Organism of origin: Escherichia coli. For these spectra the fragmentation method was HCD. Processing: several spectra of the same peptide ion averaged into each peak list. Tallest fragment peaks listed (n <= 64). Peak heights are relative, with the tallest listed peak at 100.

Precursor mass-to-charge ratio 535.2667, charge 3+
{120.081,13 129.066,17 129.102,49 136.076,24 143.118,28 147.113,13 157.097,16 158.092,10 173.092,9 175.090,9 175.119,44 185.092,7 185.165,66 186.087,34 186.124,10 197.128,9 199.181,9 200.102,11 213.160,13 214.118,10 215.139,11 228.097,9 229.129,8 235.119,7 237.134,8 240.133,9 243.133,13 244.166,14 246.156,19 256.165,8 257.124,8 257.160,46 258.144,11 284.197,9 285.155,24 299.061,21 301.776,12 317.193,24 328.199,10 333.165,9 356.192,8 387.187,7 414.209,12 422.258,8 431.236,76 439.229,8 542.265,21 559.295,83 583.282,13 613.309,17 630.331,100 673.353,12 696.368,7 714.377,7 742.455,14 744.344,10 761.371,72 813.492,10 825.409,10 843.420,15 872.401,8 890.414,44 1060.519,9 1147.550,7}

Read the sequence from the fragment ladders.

The precursor's neutral mass is 1602.778 Da, given m/z 535.2667 and charge 3+.

y ladder (C-terminus first), start = water + proton (19.018):
y1 175.119: +156.101 = R
y2 246.156: +71.037 = A
y3 317.193: +71.037 = A
y4 431.236: +114.043 = N
y5 559.295: +128.059 = Q
y6 630.331: +71.036 = A
y7 761.371: +131.040 = M
y8 890.414: +129.043 = E
y10 1060.519: +170.105 = tentatively A + V, or G + L/I, order unknown
y11 1147.550: +87.031 = S
MH+ exceeds the last y ion by 456.24, corresponding to a stretch that the mass alone does not identify

b fragments, read from the N-terminus, starting with one proton (1.007):
b? 129.066: +128.059 = tentatively Q, or A + G, order unknown
b? 186.087: +57.021 = G
b? 285.155: +99.068 = V
b? 356.192: +71.037 = A
b? 714.377: +358.185 = a stretch that the mass alone does not identify
b? 843.420: +129.043 = E

Across the two ladders, b 356.192 to the complement of y 1147.550: 101.05 = T

Together the steps give [128.059 Da]GVATS[170.105 Da]EMAQNAAR, with each open stretch written as its mass.

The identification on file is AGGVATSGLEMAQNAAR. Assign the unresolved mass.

AG weighs 128.059, for the gap of 128.059.
GL weighs 170.106, for the gap of 170.105.
Peptide mass: 1602.778 Da (calculated).

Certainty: 99%
Fragment annotation: 175.119 (y1) | 246.156 (y2) | 317.193 (y3) | 431.236 (y4) | 559.295 (y5) | 630.331 (y6) | 761.371 (y7) | 890.414 (y8) | 1060.519 (y10) | 1147.550 (y11) | 129.066 (b2) | 186.087 (b3) | 285.155 (b4) | 356.192 (b5) | 714.377 (b9) | 843.420 (b10) | 229.129 (y2-NH3) | 414.209 (y4-NH3) | 542.265 (y5-NH3) | 613.309 (y6-NH3) | 744.344 (y7-NH3) | 872.401 (y8-H2O) | 439.229 (b6-H2O) | 583.282 (b8-H2O) | 696.368 (b9-H2O) | 825.409 (b10-H2O) | 158.092 (a3) | 257.160 (a4) | 328.199 (a5) | 129.102 (int GV-CO) | 157.097 (int GV) | 173.092 (int AT) | 200.102 (int AQ) | 214.118 (int GGV) | 215.139 (int LE-CO) | 240.133 (int SGL-H2O) | 243.133 (int LE) | 257.124 (int NAA) | 258.144 (int SGL) | 387.187 (int SGLE)